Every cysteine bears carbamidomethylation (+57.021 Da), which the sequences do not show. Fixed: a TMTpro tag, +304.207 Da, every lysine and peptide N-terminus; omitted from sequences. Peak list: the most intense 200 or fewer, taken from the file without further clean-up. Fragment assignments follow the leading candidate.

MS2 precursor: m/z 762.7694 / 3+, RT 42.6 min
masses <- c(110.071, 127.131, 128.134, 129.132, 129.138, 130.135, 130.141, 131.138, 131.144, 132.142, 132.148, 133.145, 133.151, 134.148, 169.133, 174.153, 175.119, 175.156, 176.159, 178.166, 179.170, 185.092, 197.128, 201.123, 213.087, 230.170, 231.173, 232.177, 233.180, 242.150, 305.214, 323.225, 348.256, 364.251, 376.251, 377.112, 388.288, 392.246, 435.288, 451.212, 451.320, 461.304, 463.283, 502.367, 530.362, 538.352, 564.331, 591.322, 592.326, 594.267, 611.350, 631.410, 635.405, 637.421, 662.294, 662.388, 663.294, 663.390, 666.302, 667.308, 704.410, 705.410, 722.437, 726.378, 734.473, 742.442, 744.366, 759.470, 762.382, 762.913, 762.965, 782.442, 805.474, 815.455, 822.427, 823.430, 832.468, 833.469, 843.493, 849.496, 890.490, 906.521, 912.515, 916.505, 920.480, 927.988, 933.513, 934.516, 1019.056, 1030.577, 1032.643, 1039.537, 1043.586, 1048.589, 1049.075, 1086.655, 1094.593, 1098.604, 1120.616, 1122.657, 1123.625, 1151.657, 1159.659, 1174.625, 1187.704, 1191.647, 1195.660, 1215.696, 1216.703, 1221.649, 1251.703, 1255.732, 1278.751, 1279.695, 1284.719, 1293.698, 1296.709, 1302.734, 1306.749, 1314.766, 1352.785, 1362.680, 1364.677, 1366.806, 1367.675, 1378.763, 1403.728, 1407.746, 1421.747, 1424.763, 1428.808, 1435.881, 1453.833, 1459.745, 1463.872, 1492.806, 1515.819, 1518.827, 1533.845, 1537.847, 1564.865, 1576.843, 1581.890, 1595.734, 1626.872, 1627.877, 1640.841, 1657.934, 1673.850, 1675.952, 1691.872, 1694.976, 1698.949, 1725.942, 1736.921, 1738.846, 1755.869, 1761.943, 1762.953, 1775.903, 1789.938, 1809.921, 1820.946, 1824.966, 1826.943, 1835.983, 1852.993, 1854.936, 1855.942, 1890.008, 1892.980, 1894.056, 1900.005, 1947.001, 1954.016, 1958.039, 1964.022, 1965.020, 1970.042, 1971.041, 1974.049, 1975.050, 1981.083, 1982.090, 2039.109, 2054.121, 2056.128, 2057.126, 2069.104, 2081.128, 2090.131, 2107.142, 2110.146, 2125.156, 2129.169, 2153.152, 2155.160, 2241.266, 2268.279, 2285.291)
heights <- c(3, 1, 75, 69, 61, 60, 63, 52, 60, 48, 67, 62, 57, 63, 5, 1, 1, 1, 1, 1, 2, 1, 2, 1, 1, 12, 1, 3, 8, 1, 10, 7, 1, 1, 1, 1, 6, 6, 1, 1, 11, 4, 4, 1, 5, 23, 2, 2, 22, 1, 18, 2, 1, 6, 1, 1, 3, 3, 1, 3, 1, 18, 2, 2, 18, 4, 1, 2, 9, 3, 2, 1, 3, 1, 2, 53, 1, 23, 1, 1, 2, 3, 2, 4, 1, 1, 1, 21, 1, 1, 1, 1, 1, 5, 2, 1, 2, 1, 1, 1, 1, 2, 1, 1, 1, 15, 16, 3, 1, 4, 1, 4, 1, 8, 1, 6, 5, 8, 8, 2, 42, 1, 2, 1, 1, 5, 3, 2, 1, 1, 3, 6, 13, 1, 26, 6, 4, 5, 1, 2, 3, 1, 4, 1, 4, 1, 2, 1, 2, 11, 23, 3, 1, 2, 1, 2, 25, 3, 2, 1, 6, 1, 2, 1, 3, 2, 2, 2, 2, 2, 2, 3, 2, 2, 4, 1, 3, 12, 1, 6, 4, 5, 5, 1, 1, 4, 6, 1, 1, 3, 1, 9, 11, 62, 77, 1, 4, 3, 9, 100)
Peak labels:
  451.320 y1 +K
  611.350 y2 +C
  726.378 y3 +D
  823.430 y4 +P
  1255.732 y5 +K
  1352.785 y6 +P
  1453.833 y7 +T
  1581.890 y8 +Q
  1694.976 y9 +I
  912.515 y10²⁺ +E
  392.246 b1 +S
  463.283 b2 +A
  592.326 b3 +E
  705.410 b4 +I
  833.469 b5 +Q
  934.516 b6 +T
  1463.872 b8 +PK
  1675.952 b10 +PD
  1835.983 b11 +C
  1564.865 y8-NH3
  782.442 y8-H2O²⁺
  815.455 b5-H2O
  916.505 b6-H2O
  1657.934 b10-H2O
  364.251 a1
  435.288 a2
  564.331 a3
  805.474 a5
  906.521 a6
  1435.881 a8
  631.410 int(TPK)
  742.442 int(PKPD)
  759.470 int(QTPK)
  305.214 cleaved tag
  127.131 tag reporter
  128.134 tag reporter
  129.132 tag reporter
  129.138 tag reporter
  130.135 tag reporter
  130.141 tag reporter
  131.138 tag reporter
  131.144 tag reporter
  132.142 tag reporter
  132.148 tag reporter
  133.145 tag reporter
  133.151 tag reporter
  134.148 tag reporter
Best candidate: SAEIQTPKPDCK
Confidence in the match: 99%
Alternative assignments: n/a
PTMs: only the fixed ones
Precursor error: -0.3 ppm
Cleavages seen: 11 of 11
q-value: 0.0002
Observed mass: 2285.286 Da

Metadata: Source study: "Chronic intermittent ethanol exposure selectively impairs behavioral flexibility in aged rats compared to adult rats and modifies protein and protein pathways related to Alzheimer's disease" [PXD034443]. The origin of the sample is Rattus norvegicus. Conditions of this sample: material: hippocampus; time: aged (70 weeks old at start); tmt mix: ethanol gavage and water gavage rats; fraction: 4. The protease used was trypsin. The spectra were recorded on Q Exactive HF.